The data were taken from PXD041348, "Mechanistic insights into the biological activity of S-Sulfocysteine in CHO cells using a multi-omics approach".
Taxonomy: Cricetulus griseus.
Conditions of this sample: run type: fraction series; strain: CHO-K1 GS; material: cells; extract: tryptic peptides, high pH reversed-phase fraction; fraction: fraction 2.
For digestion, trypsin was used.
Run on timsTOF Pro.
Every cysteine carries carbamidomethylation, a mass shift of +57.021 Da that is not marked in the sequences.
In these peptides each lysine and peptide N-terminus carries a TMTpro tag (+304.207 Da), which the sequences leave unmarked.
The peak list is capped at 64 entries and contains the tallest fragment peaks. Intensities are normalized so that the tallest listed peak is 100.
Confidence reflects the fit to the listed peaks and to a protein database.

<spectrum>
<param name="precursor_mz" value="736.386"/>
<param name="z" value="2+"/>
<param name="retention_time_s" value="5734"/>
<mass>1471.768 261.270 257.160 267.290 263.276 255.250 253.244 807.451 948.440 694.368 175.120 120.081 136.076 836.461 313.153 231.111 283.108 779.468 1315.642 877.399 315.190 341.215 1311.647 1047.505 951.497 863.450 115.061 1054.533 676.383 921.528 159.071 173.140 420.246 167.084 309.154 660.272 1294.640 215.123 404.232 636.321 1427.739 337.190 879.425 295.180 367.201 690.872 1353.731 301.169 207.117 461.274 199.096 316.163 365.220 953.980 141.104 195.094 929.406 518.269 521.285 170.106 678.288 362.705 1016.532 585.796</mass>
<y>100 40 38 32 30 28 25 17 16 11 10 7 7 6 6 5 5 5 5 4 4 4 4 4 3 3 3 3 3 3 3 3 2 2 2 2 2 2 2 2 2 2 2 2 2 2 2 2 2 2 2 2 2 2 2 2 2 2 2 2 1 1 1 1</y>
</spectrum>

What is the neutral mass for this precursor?
1470.757 Da = 2 × (m/z − 1.00728).

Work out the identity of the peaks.
- Imm-F, 120.08
- y1, 175.12
- y2-17, 257.16
- y3-17, 404.23
- b1, 420.25
- y10-17^2+, 518.27
- b3, 636.32
- y8, 836.46
- b6, 863.45
- y9, 951.50

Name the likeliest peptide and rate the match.
DTDGGITSFVR
Certainty: confident, 99%

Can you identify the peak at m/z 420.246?
m/z 420.246 is identified as b1, representing the first residue (D), charge 1+.

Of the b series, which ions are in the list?
b1, b3 and b6.

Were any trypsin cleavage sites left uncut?
No site was missed.